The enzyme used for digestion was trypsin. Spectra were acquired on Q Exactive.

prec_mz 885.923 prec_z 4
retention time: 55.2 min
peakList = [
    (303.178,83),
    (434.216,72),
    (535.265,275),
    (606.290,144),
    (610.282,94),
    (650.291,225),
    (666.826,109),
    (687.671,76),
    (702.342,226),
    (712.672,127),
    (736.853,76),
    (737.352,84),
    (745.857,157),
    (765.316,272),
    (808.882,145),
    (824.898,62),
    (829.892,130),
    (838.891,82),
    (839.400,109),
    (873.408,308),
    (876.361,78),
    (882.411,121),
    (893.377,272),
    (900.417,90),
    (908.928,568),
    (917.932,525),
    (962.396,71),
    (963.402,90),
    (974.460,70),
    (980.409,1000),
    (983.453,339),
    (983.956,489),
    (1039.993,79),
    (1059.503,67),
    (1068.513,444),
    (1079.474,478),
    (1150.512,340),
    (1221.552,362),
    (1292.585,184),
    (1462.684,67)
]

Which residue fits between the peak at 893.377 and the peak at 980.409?
Gap 87.032: serine (S), residue mass 87.032.

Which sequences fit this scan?
#1 AAFEHAQAHQQLASWSAMLGLAAAVSQDDTMQR, very strong

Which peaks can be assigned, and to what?
303.178: y2 +QR, 434.216: y3 +M, 535.265: y4 +T, 650.291: y5 +D, 765.316: y6 +D, 893.377: y7 +Q, 980.409: y8 +S, 1079.474: y9 +V, 1150.512: y10 +A, 1221.552: y11 +A, 1292.585: y12 +A, 1462.684: y14 +GL, 610.282: b11^2+, 666.826: b12^2+ +L, 702.342: b13^2+ +A, 745.857: b14^2+ +S, 838.891: b15^2+ +W, 882.411: b16^2+ +S, 917.932: b17^2+ +A, 983.453: b18^2+ +M, 1039.993: b19^2+ +L, 1068.513: b20^2+ +G, 712.672: b20^3+, 962.396: y8-H2O, 736.853: b14-H2O^2+, 737.352: b14-NH3^2+, 829.892: b15-H2O^2+, 873.408: b16-H2O^2+, 908.928: b17-H2O^2+, 1059.503: b20-H2O^2+, 839.400: b15^2+ isotope, 983.956: b18^2+ isotope

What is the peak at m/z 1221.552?
At m/z 1221.552: y11, corresponding to the last 11 residues (AAVSQDDTMQR), charge 1+.

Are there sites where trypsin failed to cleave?
The peptide contains none.